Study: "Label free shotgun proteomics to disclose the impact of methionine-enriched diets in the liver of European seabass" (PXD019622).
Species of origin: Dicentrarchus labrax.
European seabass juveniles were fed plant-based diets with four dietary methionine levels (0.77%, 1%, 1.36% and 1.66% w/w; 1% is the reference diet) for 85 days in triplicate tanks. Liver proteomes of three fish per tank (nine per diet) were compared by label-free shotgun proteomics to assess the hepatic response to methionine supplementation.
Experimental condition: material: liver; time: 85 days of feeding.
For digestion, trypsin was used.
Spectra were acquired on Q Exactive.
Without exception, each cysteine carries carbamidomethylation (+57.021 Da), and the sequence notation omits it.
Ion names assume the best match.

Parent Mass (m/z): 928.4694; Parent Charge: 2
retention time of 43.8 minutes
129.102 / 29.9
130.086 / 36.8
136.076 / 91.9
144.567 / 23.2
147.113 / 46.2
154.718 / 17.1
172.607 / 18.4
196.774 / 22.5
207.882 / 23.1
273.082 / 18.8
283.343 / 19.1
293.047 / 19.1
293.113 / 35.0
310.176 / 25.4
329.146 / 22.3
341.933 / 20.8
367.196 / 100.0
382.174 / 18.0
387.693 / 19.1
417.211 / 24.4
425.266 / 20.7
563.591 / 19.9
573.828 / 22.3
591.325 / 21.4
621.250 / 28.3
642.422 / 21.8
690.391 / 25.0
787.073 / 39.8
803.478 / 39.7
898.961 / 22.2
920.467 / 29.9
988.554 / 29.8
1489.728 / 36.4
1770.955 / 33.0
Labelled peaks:
- 147.113: y(1)
- 310.176: y(2)
- 367.196: y(3)
- 591.325: b(5)
- 690.391: b(6)
- 803.478: b(7)
- 988.554: b(9)
- 1489.728: b(14)
- 129.102: y(1)-H2O
- 130.086: y(1)-NH3
- 136.076: imm. Y
Leading candidate: RVYATVLNAGNNTDGYK
Certainty: 0.90
Could also be: none found
Modifications: none | Error: +1.0 ppm | Matched intensity: 47% | Bond coverage: 7 of 16 | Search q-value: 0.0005 | Neutral mass: 1854.924 Da | Residues whose order the peaks leave open: R1-T5, N8-A9, G10-D14